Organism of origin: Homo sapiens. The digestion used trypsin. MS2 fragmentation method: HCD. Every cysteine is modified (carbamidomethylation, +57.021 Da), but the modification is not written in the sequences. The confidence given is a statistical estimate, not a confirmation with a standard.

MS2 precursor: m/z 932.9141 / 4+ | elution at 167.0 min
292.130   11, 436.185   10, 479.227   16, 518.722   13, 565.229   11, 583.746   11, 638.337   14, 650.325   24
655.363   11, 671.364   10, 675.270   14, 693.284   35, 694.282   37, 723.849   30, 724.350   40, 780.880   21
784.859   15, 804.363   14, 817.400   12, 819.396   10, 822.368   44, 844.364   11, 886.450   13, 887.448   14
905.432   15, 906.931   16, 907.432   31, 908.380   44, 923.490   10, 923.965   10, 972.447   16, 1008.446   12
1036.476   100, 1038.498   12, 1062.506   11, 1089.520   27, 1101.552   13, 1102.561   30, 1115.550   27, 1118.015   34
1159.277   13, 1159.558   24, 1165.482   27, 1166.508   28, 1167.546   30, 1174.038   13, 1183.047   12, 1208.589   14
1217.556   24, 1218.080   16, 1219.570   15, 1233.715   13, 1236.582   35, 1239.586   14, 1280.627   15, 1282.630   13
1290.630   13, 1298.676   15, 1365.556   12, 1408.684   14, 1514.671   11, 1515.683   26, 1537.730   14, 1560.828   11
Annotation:
436.185: y3 +CEK
565.229: y4 +E
694.282: y5 +E
822.368: y6 +K
1167.546: y9 +MTL
1280.627: y10 +L
1408.684: y11 +Q
1537.730: y12 +E
906.931: y14(2+) +FQ
972.447: y15(2+) +M
1036.476: y17(2+) +GA
1118.015: y18(2+) +Y
1217.556: y20(2+) +AQ
693.284: b5
908.380: b7 +SQ
518.722: b8(2+) +Q
1165.482: b9 +E
1365.556: b11 +EA
804.363: y6-18
675.270: b5-18
292.130: internal QY
907.432: y14(2+) iso1
Best match: ERYEDSQQEEAQYGAMFQEQLMTLKEECEK isolated at M+1 (probable, 90%)
PTMs: only the fixed ones | Elemental formula: C156H239N41O59S3 | Matched intensity: 44% | Bonds covered: 18 of 29 | Protein match: Nuclear mitotic apparatus protein 1 (NUMA1, Q14980) | Organism: Homo sapiens | Measured neutral mass: 3727.627 Da (M+1 peak)